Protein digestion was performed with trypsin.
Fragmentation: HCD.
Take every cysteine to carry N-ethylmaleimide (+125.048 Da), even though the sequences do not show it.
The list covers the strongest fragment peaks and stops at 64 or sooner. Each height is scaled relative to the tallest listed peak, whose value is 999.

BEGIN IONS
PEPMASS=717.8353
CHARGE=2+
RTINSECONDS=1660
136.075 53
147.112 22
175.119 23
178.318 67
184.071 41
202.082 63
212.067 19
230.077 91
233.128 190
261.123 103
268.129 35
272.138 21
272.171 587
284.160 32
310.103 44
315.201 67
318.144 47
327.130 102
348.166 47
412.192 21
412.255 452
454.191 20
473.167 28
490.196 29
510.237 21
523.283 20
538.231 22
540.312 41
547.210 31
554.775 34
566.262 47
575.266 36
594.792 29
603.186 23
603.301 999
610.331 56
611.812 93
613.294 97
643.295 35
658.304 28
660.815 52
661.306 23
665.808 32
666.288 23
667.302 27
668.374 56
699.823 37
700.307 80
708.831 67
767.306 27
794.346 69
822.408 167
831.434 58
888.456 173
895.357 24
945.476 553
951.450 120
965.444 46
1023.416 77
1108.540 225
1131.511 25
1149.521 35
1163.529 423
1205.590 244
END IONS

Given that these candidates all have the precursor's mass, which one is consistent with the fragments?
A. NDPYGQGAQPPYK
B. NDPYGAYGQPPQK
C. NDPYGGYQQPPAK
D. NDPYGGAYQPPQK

NDPYGGYQQPPAK (C).

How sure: high
Assignments:
136.075 imm. Y
147.112 y1
202.082 a2
212.067 b2-H2O
230.077 b2
233.128 internal-PY-CO
261.123 internal-PY
310.103 b3-NH3
315.201 y3
318.144 internal-PYG
327.130 b3
412.255 y4
473.167 b4-NH3
490.196 b4
523.283 y5-NH3
538.231 internal-PYGGY
540.312 y5
547.210 b5
554.775 y10 2+
594.792 y11-NH3 2+
603.301 y11 2+
660.815 y12 2+
666.288 internal-PYGGYQ
668.374 y6
708.831 precursor-H2O 2+
767.306 b7
831.434 y7
888.456 y8
895.357 b8
945.476 y9
1023.416 b9
1108.540 y10
1205.590 y11